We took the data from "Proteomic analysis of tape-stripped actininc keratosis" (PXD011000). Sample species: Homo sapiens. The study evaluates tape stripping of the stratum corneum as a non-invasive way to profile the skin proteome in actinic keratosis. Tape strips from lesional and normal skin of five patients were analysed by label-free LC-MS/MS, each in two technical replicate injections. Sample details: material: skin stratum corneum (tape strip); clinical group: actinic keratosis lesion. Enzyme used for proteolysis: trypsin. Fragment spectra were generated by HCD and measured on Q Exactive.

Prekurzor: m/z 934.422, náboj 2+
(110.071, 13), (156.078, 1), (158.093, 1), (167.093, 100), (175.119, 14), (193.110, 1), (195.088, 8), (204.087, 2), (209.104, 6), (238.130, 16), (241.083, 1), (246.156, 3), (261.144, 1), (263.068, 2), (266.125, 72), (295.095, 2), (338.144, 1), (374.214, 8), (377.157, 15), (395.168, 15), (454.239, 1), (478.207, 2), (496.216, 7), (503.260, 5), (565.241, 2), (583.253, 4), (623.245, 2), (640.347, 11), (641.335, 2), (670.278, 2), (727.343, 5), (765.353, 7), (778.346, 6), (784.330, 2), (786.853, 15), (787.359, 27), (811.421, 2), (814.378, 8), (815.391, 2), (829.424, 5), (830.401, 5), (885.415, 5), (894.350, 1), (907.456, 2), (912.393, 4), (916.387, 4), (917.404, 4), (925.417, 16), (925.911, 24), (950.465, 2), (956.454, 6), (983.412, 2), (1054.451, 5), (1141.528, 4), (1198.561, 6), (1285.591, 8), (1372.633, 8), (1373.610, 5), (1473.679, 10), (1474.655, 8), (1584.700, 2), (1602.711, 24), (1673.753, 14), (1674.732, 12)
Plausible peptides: {"H[+57.0215]AETSSGGQAASSHEQAR": "tentative", "[+57.0215]-HAETSSGGQAASSHEQAR": "doubtful"}
Localization is not certain.
From protein: Filaggrin (FLG, P20930); Protein's organism: Homo sapiens
Labelled peaks under the best match:
y1: 175.119
y2: 246.156
y3: 374.214
y4: 503.260
y6: 727.343
y7: 814.378
y8: 885.415
y9: 956.454
y11: 1141.528
y12: 1198.561
y13: 1285.591
y14: 1372.633
y15: 1473.679
y16: 1602.711
y17: 1673.753
b2: 266.125
b3: 395.168
b4: 496.216
b5: 583.253
b6: 670.278
b8: 784.330
b9: 912.393
b10: 983.412
b11: 1054.451
y1-NH3: 158.093
y16-H2O: 1584.700
b3-H2O: 377.157
b4-H2O: 478.207
b5-H2O: 565.241
a1: 167.093
a2: 238.130
prec-H2O^2: 925.417
prec-NH3^2: 925.911
immonium H: 110.071